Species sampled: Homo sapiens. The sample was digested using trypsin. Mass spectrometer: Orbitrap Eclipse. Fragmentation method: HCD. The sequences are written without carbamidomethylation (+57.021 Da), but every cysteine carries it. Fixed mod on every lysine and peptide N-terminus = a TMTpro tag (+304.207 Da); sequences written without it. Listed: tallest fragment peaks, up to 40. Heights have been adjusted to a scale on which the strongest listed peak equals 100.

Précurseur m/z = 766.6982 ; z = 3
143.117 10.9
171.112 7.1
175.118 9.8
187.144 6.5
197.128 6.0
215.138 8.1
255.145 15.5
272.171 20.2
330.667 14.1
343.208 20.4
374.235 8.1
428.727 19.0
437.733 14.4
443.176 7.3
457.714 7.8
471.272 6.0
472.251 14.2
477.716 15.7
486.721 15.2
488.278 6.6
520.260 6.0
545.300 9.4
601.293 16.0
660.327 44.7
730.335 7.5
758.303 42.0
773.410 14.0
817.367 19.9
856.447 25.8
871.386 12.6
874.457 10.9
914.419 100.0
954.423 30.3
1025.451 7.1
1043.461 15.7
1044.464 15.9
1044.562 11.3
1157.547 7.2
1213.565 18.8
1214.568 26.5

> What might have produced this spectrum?
S(+79.97)GGGDLTLGLEPSEEEAPR, high, 99%

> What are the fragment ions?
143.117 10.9 int LG-CO
171.112 7.1 int LG
175.118 9.8 y1
187.144 6.5 int LT-CO
197.128 6.0 int LT-H2O
215.138 8.1 int LT
255.145 15.5 y2-NH3
272.171 20.2 y2
330.667 14.1 ?
343.208 20.4 y3
374.235 8.1 ?
428.727 19.0 ?
437.733 14.4 ?
443.176 7.3 int EPSE
457.714 7.8 y8²⁺
471.272 6.0 ?
472.251 14.2 y4
477.716 15.7 ?
486.721 15.2 ?
488.278 6.6 b3-H3PO4
520.260 6.0 ?
545.300 9.4 b4-H3PO4
601.293 16.0 y5
660.327 44.7 b5-H3PO4
730.335 7.5 y6
758.303 42.0 b5
773.410 14.0 b6-H3PO4
817.367 19.9 y7
856.447 25.8 ?
871.386 12.6 b6
874.457 10.9 b7-H3PO4
914.419 100.0 y8
954.423 30.3 b7-H2O
1025.451 7.1 y9-H2O
1043.461 15.7 y9
1044.464 15.9 y9 iso1
1044.562 11.3 b9-H3PO4
1157.547 7.2 ?
1213.565 18.8 y11
1214.568 26.5 y11 iso1

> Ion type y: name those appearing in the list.
y1, y2, y3, y4, y5, y6, y7, y8, y9 and y11.